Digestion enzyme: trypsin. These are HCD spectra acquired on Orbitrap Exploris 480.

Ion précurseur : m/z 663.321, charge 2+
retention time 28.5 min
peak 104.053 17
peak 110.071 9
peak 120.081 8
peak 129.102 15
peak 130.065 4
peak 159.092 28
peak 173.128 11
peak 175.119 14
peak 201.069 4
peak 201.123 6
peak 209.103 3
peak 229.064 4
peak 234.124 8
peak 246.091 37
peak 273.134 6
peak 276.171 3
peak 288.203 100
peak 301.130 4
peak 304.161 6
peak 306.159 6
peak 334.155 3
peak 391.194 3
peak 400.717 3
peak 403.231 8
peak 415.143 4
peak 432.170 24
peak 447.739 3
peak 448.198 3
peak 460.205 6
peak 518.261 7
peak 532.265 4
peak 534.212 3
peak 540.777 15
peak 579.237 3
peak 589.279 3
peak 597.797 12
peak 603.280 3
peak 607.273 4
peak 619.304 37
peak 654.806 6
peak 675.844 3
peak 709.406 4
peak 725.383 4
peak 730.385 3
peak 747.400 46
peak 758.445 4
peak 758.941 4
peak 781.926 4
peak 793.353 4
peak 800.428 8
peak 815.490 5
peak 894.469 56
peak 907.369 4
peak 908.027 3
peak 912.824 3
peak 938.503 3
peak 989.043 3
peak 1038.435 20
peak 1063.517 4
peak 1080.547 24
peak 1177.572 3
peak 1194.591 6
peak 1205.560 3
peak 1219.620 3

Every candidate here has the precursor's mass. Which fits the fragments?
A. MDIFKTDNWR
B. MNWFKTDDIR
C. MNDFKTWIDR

Selected: B, MNWFKTDDIR.

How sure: 99%
Assignments: {"175.119": "y_1", "288.203": "y_2", "403.231": "y_3", "518.261": "y_4", "619.304": "y_5", "747.400": "y_6", "894.469": "y_7", "447.739": "y_7^2", "1080.547": "y_8", "540.777": "y_8^2", "1194.591": "y_9", "597.797": "y_9^2", "246.091": "b_2", "432.170": "b_3", "579.237": "b_4", "1038.435": "b_8", "1063.517": "y_8-NH3", "532.265": "y_8-NH3^2", "1177.572": "y_9-NH3", "229.064": "b_2-NH3", "415.143": "b_3-NH3", "654.806": "precursor-NH3^2", "273.134": "int NW-CO", "276.171": "int FK", "301.130": "int NW", "306.159": "int WF-CO", "334.155": "int WF", "448.198": "int NWF", "460.205": "int KTDD", "104.053": "M immonium", "120.081": "F immonium", "159.092": "W immonium"}